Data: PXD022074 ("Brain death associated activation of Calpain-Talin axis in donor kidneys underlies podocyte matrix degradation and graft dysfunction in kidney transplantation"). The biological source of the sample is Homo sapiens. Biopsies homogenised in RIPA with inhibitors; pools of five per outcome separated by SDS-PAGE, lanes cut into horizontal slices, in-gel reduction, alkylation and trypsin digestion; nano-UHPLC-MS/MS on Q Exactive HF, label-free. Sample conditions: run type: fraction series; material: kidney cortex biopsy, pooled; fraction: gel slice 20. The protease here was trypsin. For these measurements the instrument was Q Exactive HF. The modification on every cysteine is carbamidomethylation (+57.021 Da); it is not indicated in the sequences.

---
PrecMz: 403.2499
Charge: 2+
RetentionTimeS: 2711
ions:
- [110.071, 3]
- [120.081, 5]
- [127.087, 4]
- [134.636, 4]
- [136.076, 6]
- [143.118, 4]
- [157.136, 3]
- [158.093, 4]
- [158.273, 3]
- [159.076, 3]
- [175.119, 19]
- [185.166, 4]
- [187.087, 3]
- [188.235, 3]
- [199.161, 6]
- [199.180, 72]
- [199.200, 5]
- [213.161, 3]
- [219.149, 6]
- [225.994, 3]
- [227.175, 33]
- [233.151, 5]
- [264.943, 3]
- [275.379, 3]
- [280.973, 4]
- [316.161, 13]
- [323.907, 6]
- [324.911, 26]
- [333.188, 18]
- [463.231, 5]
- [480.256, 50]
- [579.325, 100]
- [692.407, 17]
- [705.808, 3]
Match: LLVFSAR (high)
Modified residues: none | Elemental formula: C38H64N10O9 | Calculated monoisotopic mass: 804.4858 Da | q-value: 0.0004 | Protein match: UNC5C-like protein (UNC5CL, Q8IV45) | Taxon: Homo sapiens | Measured neutral mass: 804.485 Da | Residues whose order the peaks leave open: S5-A6
Fragment matches: {"175.119": "y1", "333.188": "y3", "480.256": "y4", "579.325": "y5", "692.407": "y6", "227.175": "b2", "158.093": "y1-NH3", "316.161": "y3-NH3", "463.231": "y4-NH3", "199.180": "a2", "159.076": "int SA", "185.166": "int LV-CO", "213.161": "int LV", "120.081": "imm. F"}